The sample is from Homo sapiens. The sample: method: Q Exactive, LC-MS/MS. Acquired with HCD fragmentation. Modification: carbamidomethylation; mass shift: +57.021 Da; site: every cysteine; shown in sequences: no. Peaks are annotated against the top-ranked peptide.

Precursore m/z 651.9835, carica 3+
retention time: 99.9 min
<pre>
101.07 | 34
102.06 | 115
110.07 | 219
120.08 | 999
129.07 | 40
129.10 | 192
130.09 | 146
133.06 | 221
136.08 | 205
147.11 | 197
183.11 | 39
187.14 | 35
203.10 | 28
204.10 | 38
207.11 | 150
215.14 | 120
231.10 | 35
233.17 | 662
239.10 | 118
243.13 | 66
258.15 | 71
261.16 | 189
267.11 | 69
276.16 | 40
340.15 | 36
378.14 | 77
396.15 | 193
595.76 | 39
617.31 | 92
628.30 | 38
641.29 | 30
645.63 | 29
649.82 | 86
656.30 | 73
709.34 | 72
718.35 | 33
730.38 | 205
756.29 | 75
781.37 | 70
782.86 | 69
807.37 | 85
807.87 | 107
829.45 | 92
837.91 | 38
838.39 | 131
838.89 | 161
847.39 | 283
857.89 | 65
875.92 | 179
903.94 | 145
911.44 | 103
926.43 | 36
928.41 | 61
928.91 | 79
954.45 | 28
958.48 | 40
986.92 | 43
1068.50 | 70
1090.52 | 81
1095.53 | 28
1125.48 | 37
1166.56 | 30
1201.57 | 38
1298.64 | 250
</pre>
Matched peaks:
- imm Q, 101.07
- imm E, 102.06
- imm H, 110.07
- imm F, 120.08
- int AG, 129.07
- y2, 133.06
- y3, 204.10
- int LE-CO, 215.14
- a2, 233.17
- int LE, 243.13
- b2, 261.16
- int EH, 267.11
- int EEH-H2O, 378.14
- int EEH, 396.15
- y6, 617.31
- a5, 628.30
- y13++, 649.82
- b5, 656.30
- y14-H2O++, 709.34
- y14++, 718.35
- y7, 730.38
- y15++, 782.86
- y8, 829.45
- y16-H2O++, 838.39
- y16-NH3++, 838.89
- y16++, 847.39
- b15++, 875.92
- y17++, 903.94
- b16++, 911.44
- y9, 958.48
- b10, 1125.48
- y12, 1201.57
- y13, 1298.64
Candidate: FLEEHPGGEEVLREQAGG, 0.99
Molecular formula: C84H128N24O30; Theoretical neutral mass: 1952.9228 Da; Error: +3.0 ppm; Order not fixed by the main ion series: G7-E9, R13-Q15